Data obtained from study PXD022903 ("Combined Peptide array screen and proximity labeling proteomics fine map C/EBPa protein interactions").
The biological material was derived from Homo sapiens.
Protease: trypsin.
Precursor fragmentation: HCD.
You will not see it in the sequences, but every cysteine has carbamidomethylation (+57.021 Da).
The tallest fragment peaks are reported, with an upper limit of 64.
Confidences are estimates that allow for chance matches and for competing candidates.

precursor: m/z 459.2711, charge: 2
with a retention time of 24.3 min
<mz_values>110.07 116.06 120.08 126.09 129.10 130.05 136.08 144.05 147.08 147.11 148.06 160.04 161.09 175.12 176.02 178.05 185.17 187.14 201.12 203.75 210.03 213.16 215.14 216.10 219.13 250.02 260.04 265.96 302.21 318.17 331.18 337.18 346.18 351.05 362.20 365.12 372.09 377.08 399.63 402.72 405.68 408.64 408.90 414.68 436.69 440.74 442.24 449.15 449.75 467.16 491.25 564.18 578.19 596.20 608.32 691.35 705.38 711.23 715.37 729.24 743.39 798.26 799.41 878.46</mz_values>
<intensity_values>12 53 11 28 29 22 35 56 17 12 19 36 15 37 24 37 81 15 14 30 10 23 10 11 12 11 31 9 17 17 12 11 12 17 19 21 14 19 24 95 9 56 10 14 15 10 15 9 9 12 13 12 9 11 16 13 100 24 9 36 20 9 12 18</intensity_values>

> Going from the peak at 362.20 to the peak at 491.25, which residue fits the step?
The spacing comes out at 129.05. That corresponds to glutamate (E), residue mass 129.04.

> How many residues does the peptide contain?
8 residues in total.

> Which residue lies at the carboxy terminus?
It is lysine (K).

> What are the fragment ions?
147.11 [y1], 362.20 [y3], 491.25 [y4], 705.38 [y6], 213.16 [b2], 129.10 [y1-H2O], 185.17 [a2]

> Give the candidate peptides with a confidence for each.
VITIESQK (fairly confident)

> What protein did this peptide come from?
Histone-lysine N-methyltransferase SETD1A (SETD1A, O15047), residues 1657 to 1664.

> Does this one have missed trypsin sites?
No, none.